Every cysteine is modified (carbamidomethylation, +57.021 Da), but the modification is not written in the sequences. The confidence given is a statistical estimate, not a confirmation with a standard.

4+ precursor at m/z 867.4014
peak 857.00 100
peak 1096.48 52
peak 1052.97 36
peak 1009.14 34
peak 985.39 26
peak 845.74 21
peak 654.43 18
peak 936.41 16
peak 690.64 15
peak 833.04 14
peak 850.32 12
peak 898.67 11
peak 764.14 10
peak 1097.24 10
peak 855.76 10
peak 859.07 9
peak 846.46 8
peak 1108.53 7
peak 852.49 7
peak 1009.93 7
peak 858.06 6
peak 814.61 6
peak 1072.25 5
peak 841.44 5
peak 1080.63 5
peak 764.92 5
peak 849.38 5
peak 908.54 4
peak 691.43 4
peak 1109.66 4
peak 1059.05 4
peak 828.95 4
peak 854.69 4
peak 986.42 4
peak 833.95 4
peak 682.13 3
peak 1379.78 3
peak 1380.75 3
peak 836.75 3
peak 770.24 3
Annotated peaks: 908.54 y7, 1108.53 y9, 654.43 y11(2+), 833.04 y14(2+), 855.76 y22(3+), 898.67 y23(3+), 936.41 y24(3+), 985.39 y25(3+), 1009.14 y26(3+), 1096.48 y28(3+), 1080.63 b18(2+), 1109.66 y9 M+1
Best candidate: (carb)-HMMAFIEQEANEKAEEIDAKAEEEFNIEK
Match confidence: doubtful
Measured neutral mass: 3465.576 Da

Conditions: The sample derives from Mus musculus. enzyme=trypsin. MS2 spectra: CID, acquired on Orbitrap Fusion ETD. Expect fragment mass errors of up to 0.5 m/z.